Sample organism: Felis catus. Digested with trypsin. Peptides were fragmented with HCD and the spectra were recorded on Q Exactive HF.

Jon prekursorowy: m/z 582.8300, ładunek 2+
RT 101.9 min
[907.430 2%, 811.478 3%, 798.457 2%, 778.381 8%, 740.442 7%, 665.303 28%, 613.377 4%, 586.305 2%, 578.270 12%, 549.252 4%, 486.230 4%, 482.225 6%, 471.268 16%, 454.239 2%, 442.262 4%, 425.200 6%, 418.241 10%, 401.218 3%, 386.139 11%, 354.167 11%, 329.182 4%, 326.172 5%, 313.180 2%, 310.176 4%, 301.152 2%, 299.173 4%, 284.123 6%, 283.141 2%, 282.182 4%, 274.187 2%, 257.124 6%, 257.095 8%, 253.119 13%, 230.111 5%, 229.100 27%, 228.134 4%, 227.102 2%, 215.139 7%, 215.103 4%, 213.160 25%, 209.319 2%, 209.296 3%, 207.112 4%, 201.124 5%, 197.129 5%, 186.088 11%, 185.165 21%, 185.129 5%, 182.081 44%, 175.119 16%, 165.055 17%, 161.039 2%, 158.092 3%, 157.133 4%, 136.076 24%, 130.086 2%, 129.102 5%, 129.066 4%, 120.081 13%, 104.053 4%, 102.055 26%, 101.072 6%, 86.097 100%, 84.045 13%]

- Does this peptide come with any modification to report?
  Yes. To report: cyclisation to pyroglutamate on the N-terminus.

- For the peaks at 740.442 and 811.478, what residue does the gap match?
  The interval measures 71.036 and matches alanine (A), residue mass 71.037.

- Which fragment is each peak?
  175.119 y1 +R, 471.268 y4 +PQA, 740.442 y7 +GVL, 811.478 y8 +A, 354.167 b3 +[Gln->pyro-Glu]-QEL, 425.200 b4 +A, 482.225 b5 +G, 158.092 y1-NH3, 454.239 y4-NH3, 84.045 a1, 326.172 a3, 228.134 AGV internal, 86.097 imm(L/I), 101.072 imm(Q), 102.055 imm(E)

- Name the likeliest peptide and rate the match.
  [Gln->pyro-Glu]-QELAGVLPQAR
How sure: 0.98

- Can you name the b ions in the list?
  b3, b4 and b5.

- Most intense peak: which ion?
  Ion: imm(L/I). m/z: 86.097. Corresponds to the immonium ion of leucine or isoleucine.